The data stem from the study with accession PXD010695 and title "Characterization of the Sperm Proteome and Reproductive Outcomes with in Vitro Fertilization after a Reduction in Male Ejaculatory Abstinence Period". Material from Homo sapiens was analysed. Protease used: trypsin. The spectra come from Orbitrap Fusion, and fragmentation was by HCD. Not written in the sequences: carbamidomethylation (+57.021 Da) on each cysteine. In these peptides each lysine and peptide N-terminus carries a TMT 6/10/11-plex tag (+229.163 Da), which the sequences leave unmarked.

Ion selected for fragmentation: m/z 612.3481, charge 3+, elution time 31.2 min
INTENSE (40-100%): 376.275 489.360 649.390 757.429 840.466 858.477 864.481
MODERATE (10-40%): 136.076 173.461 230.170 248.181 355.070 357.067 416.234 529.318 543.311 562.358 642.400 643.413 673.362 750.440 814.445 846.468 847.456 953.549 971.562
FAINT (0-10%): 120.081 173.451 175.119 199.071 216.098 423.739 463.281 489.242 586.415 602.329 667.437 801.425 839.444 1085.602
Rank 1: ADLLDTINTCIK - high, 99%
PTMs: only the fixed ones
Chemical formula: C74[13C]8H141N17[15N]2O25S
Theoretical neutral mass: 1834.0276 Da
Bonds covered: 10 of 11
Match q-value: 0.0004
Source protein: High affinity cAMP-specific and IBMX-insensitive 3',5'-cyclic phosphodiesterase 8B (PDE8B, O95263)
Measured neutral mass: 1834.022 Da
Residues the ladder does not order: A1-D2
Peak identities: [(376.28, "y1"), (489.36, "y2"), (649.39, "y3"), (750.44, "y4"), (864.48, "y5"), (416.23, "b2"), (529.32, "b3"), (642.40, "b4"), (757.43, "b5"), (858.48, "b6"), (971.56, "b7"), (1085.60, "b8"), (846.47, "y5-H2O"), (847.46, "y5-NH3"), (423.74, "y5-H2O²⁺"), (840.47, "b6-H2O"), (953.55, "b7-H2O"), (216.10, "internal NT"), (230.17, "tag ion")]